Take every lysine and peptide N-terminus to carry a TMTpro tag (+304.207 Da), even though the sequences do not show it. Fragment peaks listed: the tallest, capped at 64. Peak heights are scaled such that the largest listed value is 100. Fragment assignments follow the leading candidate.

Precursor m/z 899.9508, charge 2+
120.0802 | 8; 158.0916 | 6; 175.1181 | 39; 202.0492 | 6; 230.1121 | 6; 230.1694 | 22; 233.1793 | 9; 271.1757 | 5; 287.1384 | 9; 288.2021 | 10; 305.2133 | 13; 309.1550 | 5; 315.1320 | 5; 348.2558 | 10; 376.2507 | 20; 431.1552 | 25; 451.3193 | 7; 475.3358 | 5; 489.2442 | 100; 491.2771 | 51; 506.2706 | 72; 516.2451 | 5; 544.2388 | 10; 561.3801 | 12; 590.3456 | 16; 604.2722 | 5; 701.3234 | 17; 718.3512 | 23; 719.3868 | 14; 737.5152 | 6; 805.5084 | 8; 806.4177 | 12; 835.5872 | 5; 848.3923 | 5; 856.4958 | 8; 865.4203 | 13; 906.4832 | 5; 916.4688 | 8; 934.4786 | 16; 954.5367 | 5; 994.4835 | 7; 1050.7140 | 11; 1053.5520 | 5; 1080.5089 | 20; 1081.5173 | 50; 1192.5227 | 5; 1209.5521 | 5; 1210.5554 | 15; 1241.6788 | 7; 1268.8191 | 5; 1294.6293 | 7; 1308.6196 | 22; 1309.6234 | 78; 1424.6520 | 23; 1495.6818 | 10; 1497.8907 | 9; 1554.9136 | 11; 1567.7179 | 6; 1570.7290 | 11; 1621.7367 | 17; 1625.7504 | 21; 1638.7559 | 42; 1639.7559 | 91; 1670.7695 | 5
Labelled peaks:
mz,ion
120.0802,Imm-F
158.0916,y1-17
175.1181,y1
271.1757,y2-17
288.2021,y2
305.2133,whole tag
348.2558,a1
376.2507,b1
431.1552,internal PDW(+31.99)
489.2442,y3-17
491.2771,b2
506.2706,y3
544.2388,internal PDW(+31.99)I
590.3456,b3
604.2722,y4-17
701.3234,y5-17
718.3512,y5
719.3868,b4
806.4177,b5
848.3923,y6-17
865.4203,y6
906.4832,a6
916.4688,b6-18
934.4786,b6
1080.5089,y8
1192.5227,y9-17
1209.5521,y9
1308.6196,y10
ID: ADVESQFPDW(+31.99)IR (prob. 90%)
Mass error: +0.7 ppm | Matched intensity: 50% | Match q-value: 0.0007 | Source protein: SUN domain-containing protein 2 (Sun2, Q8BJS4) | Location: 465-476

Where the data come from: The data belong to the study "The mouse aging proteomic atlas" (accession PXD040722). Species of origin: Mus musculus. The sample: strain: C57BL/6J; genotype: wild type; mixed in run: ages 6, 15, 24 and 30 months. Digested with trypsin. Spectra were acquired on Orbitrap Fusion Lumos.